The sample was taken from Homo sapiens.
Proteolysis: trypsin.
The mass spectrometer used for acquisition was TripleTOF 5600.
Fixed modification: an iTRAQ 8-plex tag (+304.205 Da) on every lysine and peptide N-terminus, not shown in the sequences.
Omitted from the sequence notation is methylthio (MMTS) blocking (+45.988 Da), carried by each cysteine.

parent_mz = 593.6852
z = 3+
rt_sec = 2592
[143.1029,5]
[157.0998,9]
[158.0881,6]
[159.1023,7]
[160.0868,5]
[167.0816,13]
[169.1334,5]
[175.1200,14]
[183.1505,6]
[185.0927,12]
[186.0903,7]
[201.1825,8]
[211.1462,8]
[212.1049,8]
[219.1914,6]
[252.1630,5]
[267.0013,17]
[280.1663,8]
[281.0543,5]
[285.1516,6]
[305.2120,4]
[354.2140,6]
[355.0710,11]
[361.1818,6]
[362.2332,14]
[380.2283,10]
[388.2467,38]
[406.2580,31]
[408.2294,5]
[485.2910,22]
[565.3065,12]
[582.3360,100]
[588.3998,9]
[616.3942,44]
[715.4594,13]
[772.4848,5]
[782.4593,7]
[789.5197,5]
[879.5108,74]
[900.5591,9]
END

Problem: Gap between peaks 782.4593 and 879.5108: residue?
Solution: The gap amounts to 97.0515; the matching residue is proline (P) at residue mass 97.0528.

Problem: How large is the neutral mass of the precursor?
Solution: Mass (neutral) 1778.034 Da, computed as (m/z − 1.00728) × 3.

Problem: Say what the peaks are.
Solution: 175.12 y1 +R, 485.29 y5, 582.34 y6 +P, 782.46 y8 +SI, 879.51 y9 +P, 406.26 b1 +T, 616.39 b3 +PI, 715.46 b4 +V, 772.48 b5 +G, 900.56 b6 +Q, 354.21 y3-NH3, 565.31 y6-NH3, 588.40 a3, 167.08 int PS-H2O, 183.15 int PI-CO, 185.09 int PS, 211.15 int PI, 212.10 int PGG, 305.21 whole tag

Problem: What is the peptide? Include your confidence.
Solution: {"TPIVGQPSIPGGPVR": 0.99}

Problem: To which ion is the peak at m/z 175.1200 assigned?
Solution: The signal at m/z 175.1200 corresponds to y1, namely the last residue (R), charge 1+.

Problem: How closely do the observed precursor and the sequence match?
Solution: The expected m/z is 593.6859, making the error -1.1 ppm.

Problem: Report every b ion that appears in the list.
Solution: b1, b3, b4, b5 and b6.